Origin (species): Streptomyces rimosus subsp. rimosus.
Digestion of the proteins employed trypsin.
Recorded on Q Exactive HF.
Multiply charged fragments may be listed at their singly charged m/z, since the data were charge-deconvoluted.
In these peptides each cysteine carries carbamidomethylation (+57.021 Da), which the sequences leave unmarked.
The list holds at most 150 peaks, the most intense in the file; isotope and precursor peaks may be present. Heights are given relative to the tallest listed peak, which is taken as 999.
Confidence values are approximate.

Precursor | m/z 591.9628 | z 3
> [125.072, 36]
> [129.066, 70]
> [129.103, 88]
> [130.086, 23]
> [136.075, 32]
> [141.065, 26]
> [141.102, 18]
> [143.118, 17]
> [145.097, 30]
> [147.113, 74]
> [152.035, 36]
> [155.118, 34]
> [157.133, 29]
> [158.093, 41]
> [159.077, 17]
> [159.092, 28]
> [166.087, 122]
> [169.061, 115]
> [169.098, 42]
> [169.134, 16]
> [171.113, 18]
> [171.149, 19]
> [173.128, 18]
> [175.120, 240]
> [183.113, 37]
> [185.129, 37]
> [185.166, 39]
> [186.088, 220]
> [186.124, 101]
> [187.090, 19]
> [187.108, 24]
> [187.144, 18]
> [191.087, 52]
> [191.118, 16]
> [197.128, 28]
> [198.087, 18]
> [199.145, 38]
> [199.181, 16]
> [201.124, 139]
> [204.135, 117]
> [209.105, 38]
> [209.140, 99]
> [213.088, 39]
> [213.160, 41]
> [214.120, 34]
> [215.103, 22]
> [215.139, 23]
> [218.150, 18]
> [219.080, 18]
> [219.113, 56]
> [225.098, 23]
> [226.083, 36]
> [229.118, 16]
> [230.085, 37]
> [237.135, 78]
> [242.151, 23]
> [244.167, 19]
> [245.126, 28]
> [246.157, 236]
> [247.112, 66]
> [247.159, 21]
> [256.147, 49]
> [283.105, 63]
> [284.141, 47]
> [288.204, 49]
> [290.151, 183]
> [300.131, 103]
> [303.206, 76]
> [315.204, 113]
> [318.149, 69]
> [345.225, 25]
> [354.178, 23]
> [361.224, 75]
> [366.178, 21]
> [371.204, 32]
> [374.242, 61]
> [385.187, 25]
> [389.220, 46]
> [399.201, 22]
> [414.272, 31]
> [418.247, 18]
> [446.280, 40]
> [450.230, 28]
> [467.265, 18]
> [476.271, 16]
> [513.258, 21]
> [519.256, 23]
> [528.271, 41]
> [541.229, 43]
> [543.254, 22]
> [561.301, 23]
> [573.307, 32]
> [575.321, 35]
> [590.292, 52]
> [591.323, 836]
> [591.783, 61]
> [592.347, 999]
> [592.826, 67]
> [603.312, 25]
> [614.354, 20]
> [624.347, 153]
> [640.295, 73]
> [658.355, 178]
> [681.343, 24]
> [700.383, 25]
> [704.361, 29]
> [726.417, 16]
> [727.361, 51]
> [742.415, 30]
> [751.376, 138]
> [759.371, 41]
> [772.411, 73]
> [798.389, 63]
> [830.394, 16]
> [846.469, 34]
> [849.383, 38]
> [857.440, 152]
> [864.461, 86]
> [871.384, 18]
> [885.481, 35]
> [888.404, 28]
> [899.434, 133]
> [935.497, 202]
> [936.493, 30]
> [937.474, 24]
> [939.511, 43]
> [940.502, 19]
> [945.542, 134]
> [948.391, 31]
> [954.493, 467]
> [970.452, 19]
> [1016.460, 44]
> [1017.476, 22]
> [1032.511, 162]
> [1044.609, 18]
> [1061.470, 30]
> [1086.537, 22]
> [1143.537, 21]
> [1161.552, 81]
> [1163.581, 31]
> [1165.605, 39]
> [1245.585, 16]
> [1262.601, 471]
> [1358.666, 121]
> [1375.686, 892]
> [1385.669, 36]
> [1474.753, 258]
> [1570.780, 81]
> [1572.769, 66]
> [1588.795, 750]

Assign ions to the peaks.
y1 at 175.120; y5 at 575.321; y6 at 704.361; y9 at 1032.511; y10 at 1161.552; y11 at 1262.601; y12 at 1375.686; y13 at 1474.753; y14 at 1588.795; b2 at 186.088; b3 at 300.131; b4 at 399.201; y2-NH3 at 245.126; y10-H2O at 1143.537; y11-NH3 at 1245.585; y12-NH3 at 1358.666; y14-H2O at 1570.780; b2-NH3 at 169.061; b3-NH3 at 283.105; a2 at 158.093; a4 at 371.204; internal AL-CO at 157.133; internal LS-CO at 173.128; internal LS-H2O at 183.113; internal AL at 185.129; internal VL-CO at 185.166; internal NV-CO at 186.124; internal LT-CO at 187.144; internal LT-H2O at 197.128; internal LS at 201.124; internal VL at 213.160; internal NV at 214.120; internal LT at 215.139; b2 13C at 187.090

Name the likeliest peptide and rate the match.
* GQNVLTEGRDEEALSR	firm

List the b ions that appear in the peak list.
b2, b3 and b4.